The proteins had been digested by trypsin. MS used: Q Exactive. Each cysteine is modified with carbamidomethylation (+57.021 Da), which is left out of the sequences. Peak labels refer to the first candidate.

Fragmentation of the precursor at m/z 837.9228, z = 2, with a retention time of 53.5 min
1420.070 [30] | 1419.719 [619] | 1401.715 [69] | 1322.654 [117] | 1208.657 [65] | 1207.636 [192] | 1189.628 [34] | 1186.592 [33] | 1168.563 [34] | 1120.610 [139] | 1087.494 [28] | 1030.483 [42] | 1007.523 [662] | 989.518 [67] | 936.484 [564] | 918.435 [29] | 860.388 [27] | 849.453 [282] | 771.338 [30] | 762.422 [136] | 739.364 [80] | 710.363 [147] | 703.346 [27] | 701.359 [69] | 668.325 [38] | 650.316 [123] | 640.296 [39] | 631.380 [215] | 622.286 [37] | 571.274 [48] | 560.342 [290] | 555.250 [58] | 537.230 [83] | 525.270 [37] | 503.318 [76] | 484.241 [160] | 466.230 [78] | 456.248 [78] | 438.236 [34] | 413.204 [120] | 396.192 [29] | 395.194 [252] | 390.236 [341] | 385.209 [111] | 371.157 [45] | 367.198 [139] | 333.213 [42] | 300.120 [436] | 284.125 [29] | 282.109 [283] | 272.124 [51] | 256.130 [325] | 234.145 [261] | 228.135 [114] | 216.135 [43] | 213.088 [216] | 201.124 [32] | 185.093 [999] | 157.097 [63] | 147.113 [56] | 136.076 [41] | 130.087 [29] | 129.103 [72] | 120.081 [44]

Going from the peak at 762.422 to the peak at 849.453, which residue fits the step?
The step is 87.031; serine (S) has residue mass 87.032 and matches it.

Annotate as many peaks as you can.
{"y1 +K": 147.113, "y2 +S": 234.145, "y3 +V": 333.213, "y4 +G": 390.236, "y5 +L": 503.318, "y6 +G": 560.342, "y7 +A": 631.380, "y8 +M": 762.422, "y9 +S": 849.453, "y10 +S": 936.484, "y11 +A": 1007.523, "y12 +L": 1120.610, "y13 +S": 1207.636, "y15 +PD": 1419.719, "y15²⁺": 710.363, "b2 +[Acetyl]-AA": 185.093, "b3 +A": 256.130, "b7": 668.325, "b8 +A": 739.364, "y1-H2O": 129.103, "y1-NH3": 130.087, "y2-H2O": 216.135, "y11-H2O": 989.518, "y13-H2O": 1189.628, "y15-H2O": 1401.715, "y15-H2O²⁺": 701.359, "b6-H2O": 537.230, "b7-H2O": 650.316, "a2": 157.097, "a3": 228.135, "internal SL": 201.124, "internal PD": 213.088, "internal PDS-H2O": 282.109, "internal APD": 284.125, "internal PDS": 300.120, "internal APDS": 371.157, "internal PDSL": 413.204, "internal PDSLA": 484.241, "internal PDSLAS": 571.274}

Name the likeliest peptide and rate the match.
[Acetyl]-AAAPDSLASSMAGLGVSK (prob. 99%)